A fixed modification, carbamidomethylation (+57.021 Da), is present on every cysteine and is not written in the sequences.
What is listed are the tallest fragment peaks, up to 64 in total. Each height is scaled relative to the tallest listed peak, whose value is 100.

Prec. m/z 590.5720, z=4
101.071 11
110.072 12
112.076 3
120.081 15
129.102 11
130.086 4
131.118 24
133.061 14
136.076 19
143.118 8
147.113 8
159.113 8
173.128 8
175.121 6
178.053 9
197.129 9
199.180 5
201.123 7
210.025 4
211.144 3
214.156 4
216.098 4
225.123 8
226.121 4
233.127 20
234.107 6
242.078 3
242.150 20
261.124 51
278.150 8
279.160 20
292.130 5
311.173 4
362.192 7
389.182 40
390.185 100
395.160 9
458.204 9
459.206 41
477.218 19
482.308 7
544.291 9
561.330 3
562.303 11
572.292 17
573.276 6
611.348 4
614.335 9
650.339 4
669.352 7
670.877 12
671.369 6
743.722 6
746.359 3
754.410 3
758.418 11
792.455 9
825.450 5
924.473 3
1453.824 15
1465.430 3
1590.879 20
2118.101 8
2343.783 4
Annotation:
y1 +R	175.121
y5	561.330
y8 +PHE	924.473
y10++ +FR	614.335
y11++ +L	670.877
y12 +L	1453.824
y13 +H	1590.879
y18	2118.101
y19++++ +Q	562.303
b2 +LQ	242.150
b2-NH3	225.123
b13-NH3++	758.418
a2	214.156
immonium Q	101.071
immonium H	110.072
immonium F	120.081
Top candidate: LQLGNDQHLLFRPHEVSLSR (fairly confident, 90%)
Calculated monoisotopic mass: 2358.2557 Da; Mass error: +1.4 ppm; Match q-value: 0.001; Neutral mass: 2358.259 Da; Residues whose order the peaks leave open: L3-Q7, F11-R12, P13-E15, V16-S19

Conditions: The digesting enzyme was trypsin. Measured on Orbitrap Fusion. Note that fragments of known charge are reported as if singly charged.